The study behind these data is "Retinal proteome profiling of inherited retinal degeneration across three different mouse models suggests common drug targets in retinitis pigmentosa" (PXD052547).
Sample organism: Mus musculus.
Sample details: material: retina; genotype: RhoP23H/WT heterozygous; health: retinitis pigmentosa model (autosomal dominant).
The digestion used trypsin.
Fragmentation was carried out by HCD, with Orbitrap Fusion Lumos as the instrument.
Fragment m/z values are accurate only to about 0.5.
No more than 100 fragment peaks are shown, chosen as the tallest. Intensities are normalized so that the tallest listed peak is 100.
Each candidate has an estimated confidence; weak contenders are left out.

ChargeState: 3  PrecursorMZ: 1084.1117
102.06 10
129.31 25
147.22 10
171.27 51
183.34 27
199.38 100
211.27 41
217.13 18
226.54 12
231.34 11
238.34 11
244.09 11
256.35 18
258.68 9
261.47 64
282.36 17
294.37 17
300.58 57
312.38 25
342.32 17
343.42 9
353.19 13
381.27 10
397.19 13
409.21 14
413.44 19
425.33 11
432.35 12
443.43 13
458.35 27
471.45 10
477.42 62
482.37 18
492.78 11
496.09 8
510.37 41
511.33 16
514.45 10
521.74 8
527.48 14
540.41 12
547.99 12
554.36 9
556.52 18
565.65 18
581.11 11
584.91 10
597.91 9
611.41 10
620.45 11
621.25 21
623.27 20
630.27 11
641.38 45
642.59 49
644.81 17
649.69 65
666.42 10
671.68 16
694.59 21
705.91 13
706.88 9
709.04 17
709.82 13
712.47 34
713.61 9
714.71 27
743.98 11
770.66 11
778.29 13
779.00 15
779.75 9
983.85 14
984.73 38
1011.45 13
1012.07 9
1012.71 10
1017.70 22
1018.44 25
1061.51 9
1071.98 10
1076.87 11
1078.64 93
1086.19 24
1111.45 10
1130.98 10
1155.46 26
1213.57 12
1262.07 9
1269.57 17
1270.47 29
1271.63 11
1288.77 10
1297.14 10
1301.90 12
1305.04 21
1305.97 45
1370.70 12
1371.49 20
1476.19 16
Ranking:
#1 TPTPLMANDSTETSEAGEEEEDHEGDSENK with an M+1 precursor	90%
Molecular formula: C128H197N35O62S | Calculated mass: 3248.3059 Da | Cleavages seen: 10 of 29 | Order taken from the database: T1-P2, P4-L5, N8-E19, E20-E24, G25-D26, S27-E28
Interpreted peaks: b2 (199.38); y6 (649.69); y2 (261.47); y4 (477.42); b3 (300.58); a2 (171.27); b6 (641.38); b5 (510.37); b7 (712.47); y1-18 (129.31); b7-18 (694.59); b3-18 (282.36); y23^2 (1269.57); b5+i (511.33); y25^2 (1370.70); y1 (147.22); y11 (1288.77); b7+i (713.61)